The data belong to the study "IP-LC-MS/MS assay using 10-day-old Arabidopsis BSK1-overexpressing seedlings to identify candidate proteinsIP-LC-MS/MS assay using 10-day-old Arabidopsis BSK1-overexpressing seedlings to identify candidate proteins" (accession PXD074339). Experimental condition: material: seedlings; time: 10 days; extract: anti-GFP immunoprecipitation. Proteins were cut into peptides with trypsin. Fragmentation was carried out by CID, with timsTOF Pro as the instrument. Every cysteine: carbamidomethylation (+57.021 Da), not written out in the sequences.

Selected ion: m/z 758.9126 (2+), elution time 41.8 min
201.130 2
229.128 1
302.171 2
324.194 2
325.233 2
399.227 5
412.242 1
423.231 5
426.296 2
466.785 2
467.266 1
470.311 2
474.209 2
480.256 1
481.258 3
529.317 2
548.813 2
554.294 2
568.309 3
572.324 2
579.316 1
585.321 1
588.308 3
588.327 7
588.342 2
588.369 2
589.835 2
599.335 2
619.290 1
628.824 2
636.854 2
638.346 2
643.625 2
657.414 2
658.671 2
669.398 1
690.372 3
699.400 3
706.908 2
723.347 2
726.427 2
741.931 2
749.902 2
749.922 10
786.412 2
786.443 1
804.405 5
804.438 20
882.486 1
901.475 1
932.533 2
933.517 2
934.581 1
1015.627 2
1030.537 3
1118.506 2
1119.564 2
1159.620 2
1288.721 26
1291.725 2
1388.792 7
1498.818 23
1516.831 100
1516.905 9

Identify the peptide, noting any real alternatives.
EVLGWKPQVGFEK
Match confidence: secure, 99%
Not ruled out: n/a

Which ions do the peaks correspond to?
423.23 y3 | 480.26 y4 | 579.32 y5 | 804.44 y7 | 932.53 y8 | 588.31 y10²⁺ | 1288.72 y11 | 399.23 b4 | 585.32 b5 | 786.41 y7-H2O | 324.19 b3-H2O | 749.90 precursor-H2O²⁺ | 1516.83 precursor | 412.24 internal-WKP

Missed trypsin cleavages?
None present.